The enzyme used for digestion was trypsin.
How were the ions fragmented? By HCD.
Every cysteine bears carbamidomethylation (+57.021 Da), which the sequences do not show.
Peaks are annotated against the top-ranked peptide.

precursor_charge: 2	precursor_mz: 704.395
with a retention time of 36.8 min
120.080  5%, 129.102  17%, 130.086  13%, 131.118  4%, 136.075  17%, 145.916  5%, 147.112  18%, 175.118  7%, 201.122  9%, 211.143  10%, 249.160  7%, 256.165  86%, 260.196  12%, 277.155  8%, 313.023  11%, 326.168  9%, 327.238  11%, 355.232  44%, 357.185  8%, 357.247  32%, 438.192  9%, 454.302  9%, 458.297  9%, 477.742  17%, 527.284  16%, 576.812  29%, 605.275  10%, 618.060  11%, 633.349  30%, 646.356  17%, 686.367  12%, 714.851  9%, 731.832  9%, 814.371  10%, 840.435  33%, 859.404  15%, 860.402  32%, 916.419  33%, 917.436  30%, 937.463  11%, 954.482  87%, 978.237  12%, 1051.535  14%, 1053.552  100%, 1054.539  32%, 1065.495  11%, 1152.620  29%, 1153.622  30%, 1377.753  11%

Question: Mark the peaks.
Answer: y10 (1053.55), y9 (954.48), b3 (256.17), b4 (355.23), y8 (840.44), y3 (357.25), y11 isotope (1153.62), y12^2 (633.35), y11 (1152.62), y11^2 (576.81), y1 (147.11), y6 (646.36), y1-H2O (129.10), y9^2 (477.74), y10^2 (527.28), b11 (1051.54), y1-NH3 (130.09), y2 (260.20), a4 (327.24), y9-NH3 (937.46), internal PL (211.14), b5 (454.30), y4 (458.30)

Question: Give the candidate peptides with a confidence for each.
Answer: AAIVVNGHGMTPLK
Certainty: very high, 99%

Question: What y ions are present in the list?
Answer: y1, y2, y3, y4, y6, y8, y9, y10, y11 and y12.